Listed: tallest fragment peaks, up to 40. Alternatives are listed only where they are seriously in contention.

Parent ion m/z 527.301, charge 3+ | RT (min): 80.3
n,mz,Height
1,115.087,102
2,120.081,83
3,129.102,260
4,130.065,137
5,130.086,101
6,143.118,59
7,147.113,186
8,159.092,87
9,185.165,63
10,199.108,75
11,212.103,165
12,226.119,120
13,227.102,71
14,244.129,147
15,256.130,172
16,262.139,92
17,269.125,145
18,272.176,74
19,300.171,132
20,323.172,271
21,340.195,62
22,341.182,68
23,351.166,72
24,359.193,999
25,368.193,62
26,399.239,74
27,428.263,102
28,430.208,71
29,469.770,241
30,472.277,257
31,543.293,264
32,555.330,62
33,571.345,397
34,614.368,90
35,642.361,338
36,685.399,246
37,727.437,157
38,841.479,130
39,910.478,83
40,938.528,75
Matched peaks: 129.102 = y1-H2O, 130.086 = y1-NH3, 147.113 = y1, 159.092 = imm W, 212.103 = internal PN, 226.119 = b2-H2O, 227.102 = b2-NH3, 244.129 = b2, 262.139 = y2, 269.125 = internal PNG, 272.176 = internal WL-CO, 300.171 = internal WL, 341.182 = y3-H2O, 359.193 = y3, 368.193 = internal VPNG, 399.239 = internal WLV, 428.263 = internal KWL, 430.208 = b3, 469.770 = y9(2+), 472.277 = y4, 543.293 = b4, 571.345 = y5, 614.368 = a5, 642.361 = b5, 727.437 = y7, 841.479 = y8, 910.478 = b8, 938.528 = y9
Shortlist: {"DKWLVPNGVVLPDK": "confident"}
Modified residues: none
Formula: C74H118N18O20
Calculated mass: 1578.8770 Da
Backbone bonds with an ion: 12 of 13
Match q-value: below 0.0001
Order not fixed by the main ion series: D1-K2

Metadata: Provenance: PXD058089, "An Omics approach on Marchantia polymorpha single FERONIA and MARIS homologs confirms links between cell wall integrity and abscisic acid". The material is from Marchantia polymorpha. The sample: run type: fraction series; material: thallus with rhizoids; pooled conditions: Tak-1, Tak-2, Mpfer-1, Mpmri-1; extract: strong cation exchange fractionation; fraction: SCX fraction 8. Peptides were generated by digestion with trypsin. Fragmentation: HCD; instrument: Q Exactive Plus.